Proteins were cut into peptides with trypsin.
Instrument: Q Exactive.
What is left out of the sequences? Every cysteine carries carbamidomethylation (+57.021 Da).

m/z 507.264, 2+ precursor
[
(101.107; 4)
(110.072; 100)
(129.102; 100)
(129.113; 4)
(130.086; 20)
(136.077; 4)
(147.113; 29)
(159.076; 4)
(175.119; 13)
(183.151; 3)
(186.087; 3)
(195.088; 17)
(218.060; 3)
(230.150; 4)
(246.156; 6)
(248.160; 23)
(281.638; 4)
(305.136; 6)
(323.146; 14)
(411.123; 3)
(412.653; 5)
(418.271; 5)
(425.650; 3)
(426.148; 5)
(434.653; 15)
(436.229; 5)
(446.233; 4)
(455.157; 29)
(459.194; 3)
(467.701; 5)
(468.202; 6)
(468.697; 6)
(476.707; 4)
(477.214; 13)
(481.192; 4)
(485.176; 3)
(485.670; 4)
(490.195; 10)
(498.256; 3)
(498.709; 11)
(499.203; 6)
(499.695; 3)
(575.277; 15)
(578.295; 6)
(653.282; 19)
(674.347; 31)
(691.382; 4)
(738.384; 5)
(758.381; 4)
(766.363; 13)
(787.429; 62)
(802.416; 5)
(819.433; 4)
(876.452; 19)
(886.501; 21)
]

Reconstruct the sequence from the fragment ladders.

The precursor's neutral mass is 1012.513 Da, given m/z 507.264 and charge 2+.

y ions in order from the C-terminus, measured from water plus a proton (19.018):
y1 147.113: +128.095 = K
y2 248.160: +101.047 = T
y4 418.271: +170.111 = a gap consistent with A + V, or G + L/I
y5 578.295: +160.024 = C(+57.02)
y6 691.382: +113.087 = L/I
y7 819.433: +128.051 = Q
y8 876.452: +57.019 = G
MH+ exceeds the last y ion by 137.07, corresponding to H

For the b series, read from the N-terminus and start from a proton (1.007):
b2 195.088: +194.081 = a gap consistent with G + H
b3 323.146: +128.058 = Q
b4 436.229: +113.083 = L/I
b6 653.282: +217.053 = a gap consistent with C(+57.02) + G
b7 766.363: +113.081 = L/I
MH+ - H2O - last b ion: 229.15 = a gap consistent with K + T

Across the two ladders, b 653.282 to the complement of y 418.271: 57.03 = G

matched_peptide = HGQICGLTK; calculated_mass = 1012.512 Da. These steps cannot tell L from I.

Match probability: 0.99
Matched peaks:
| m/z | ion |
|---|---|
| 101.107 | immonium K |
| 110.072 | immonium H |
| 129.102 | y1-H2O+ |
| 130.086 | y1-NH3+ |
| 147.113 | y1+ |
| 186.087 | internal GQ |
| 195.088 | b2+ |
| 218.060 | internal CG |
| 230.150 | y2-H2O+ |
| 248.160 | y2+ |
| 305.136 | b3-H2O+ |
| 323.146 | b3+ |
| 418.271 | y4+ |
| 436.229 | b4+ |
| 498.256 | parent-H2O++ |
| 578.295 | y5+ |
| 653.282 | b6+ |
| 674.347 | y6-NH3+ |
| 691.382 | y6+ |
| 766.363 | b7+ |
| 802.416 | y7-NH3+ |
| 819.433 | y7+ |
| 876.452 | y8+ |